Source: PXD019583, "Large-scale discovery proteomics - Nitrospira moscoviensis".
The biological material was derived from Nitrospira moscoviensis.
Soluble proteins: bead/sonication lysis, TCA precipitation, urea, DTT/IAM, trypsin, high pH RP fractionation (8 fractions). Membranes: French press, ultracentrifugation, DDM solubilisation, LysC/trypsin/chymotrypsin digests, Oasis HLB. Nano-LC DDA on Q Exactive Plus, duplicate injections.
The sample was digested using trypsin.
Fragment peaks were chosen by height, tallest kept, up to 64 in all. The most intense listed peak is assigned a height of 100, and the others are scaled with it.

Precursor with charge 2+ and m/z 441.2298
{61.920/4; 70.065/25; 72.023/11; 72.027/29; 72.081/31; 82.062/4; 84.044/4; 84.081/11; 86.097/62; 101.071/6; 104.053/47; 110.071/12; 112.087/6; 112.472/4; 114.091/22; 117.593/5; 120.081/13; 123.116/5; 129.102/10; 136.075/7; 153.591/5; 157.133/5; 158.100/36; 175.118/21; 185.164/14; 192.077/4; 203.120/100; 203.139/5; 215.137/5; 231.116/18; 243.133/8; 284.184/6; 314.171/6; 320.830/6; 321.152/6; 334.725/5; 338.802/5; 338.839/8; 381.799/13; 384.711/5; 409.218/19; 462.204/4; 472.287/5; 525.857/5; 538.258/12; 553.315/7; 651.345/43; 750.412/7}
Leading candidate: MVLEAYR (very strong)
Molecular formula: C39H64N10O11S | Calculated monoisotopic mass: 880.4477 Da | Precursor mass error: -3.0 ppm | Bonds covered: 5 of 6 | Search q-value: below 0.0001 | Protein's organism: Nitrospira moscoviensis | Observed mass: 880.445 Da | Order taken from the database: A5-Y6
What each peak is:
immonium V: 72.081
immonium E-H2O: 84.044
immonium L/I: 86.097
immonium M: 104.053
immonium R-NH3: 112.087
immonium Y: 136.075
y1: 175.118
a2: 203.120
int(LE-CO): 215.137
b2: 231.116
int(LE): 243.133
int(LEA): 314.171
y2-NH3: 321.152
y3: 409.218
y4: 538.258
y5: 651.345
y6: 750.412